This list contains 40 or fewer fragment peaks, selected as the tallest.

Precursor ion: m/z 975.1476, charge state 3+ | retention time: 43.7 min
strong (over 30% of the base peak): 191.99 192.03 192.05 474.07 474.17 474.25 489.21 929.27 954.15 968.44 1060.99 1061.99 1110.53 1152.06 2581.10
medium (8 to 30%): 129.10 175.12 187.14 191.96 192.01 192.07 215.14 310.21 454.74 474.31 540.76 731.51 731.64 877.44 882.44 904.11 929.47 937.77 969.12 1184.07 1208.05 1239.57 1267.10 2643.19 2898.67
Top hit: LTLTQM[Oxidation]VGKPEELEEEGDVEEGYRR (0.90)
PTMs: oxidation on M6
Molecular formula: C123H199N33O47S
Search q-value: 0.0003
Protein: DNA repair endonuclease XPF (ERCC4, Q92889)
Position in protein: 492-516
Species: Homo sapiens
Observed mass: 2922.421 Da
Fragment matches: y1 175.12, a2 187.14, b2 215.14, b3-H2O 310.21, y7++ 454.74, y9++ 540.76, y16++ 968.44, y18++ 1060.99, y19++ 1110.53, y20-CH4SO++ 1152.06, y20++ 1184.07, y21-NH3++ 1239.57

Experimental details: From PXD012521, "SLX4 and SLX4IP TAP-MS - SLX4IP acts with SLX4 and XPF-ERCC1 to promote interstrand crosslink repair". Species of origin: Homo sapiens. Sample conditions: strain: HEK293T; material: cells; treatment: mitomycin C; dose: 100 ng/ml; time: 24 h; extract: tandem affinity purification (streptavidin and S-protein beads). The digestion used trypsin. Instrument used: Q Exactive. Fragmentation used: HCD.